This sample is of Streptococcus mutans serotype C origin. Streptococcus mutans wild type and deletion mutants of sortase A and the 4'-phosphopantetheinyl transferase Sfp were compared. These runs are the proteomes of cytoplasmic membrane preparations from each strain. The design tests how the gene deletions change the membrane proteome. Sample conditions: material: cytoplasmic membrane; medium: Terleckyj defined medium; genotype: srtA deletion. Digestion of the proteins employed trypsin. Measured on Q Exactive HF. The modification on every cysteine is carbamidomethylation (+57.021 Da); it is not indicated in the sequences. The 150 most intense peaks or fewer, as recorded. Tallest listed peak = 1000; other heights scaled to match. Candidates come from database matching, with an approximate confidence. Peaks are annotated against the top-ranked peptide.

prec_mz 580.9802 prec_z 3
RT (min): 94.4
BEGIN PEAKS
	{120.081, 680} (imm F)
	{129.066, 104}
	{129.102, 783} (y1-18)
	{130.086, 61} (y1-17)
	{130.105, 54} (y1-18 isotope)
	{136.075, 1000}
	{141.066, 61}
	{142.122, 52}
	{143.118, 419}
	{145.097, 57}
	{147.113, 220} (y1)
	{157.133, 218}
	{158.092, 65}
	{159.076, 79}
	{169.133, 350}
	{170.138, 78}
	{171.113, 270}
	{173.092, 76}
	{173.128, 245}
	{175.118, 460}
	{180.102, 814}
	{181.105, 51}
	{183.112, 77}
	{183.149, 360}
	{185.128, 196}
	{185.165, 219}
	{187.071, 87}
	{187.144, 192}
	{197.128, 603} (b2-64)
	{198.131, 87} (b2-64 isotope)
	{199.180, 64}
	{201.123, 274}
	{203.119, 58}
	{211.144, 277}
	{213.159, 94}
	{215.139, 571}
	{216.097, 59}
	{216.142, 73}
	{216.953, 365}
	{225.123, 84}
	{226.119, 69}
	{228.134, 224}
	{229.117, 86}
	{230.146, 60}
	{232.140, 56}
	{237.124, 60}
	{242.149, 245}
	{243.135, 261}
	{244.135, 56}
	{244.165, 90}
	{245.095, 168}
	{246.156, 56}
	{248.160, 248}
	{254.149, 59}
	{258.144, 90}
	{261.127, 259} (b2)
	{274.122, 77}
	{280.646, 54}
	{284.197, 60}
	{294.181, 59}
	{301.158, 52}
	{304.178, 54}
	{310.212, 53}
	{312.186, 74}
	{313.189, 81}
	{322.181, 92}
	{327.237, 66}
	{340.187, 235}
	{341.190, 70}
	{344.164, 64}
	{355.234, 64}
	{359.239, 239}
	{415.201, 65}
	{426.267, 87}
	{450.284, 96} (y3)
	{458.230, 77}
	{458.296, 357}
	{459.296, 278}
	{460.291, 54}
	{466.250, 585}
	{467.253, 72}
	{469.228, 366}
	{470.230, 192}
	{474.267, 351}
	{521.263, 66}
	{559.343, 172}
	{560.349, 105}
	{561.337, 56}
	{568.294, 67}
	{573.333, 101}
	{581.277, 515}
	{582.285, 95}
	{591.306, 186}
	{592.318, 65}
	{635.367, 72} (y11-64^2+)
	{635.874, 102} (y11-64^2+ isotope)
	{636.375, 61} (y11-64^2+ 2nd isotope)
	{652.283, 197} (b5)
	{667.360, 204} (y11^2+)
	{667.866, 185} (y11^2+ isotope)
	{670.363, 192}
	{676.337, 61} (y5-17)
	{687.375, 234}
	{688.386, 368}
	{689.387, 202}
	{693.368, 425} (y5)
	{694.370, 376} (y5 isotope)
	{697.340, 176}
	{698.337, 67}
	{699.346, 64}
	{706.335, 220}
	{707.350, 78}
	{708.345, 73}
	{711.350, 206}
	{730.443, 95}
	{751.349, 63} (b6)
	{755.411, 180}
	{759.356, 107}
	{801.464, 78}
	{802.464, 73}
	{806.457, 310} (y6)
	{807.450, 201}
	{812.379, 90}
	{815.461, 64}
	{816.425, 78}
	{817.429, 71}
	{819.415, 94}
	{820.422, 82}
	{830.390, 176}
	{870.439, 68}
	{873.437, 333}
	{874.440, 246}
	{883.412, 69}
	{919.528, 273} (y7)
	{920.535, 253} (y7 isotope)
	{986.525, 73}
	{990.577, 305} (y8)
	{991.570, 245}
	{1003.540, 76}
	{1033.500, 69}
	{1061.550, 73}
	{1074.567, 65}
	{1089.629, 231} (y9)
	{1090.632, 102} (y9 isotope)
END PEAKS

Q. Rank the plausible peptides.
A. IM[+15.9949]FPM[+15.9949]VALLNEFRK
Estimated confidence: near certain, 99%

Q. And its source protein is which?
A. Phosphoenolpyruvate-protein phosphotransferase (ptsI, P45595), residues 392 to 405.

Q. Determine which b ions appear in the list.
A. b2, b5 and b6.

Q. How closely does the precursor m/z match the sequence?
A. The error is +4.9 ppm, given a calculated m/z of 580.9774.

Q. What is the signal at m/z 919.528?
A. The identity of the m/z 919.528 peak is y7: the last 7 residues (LLNEFRK), charge 1+.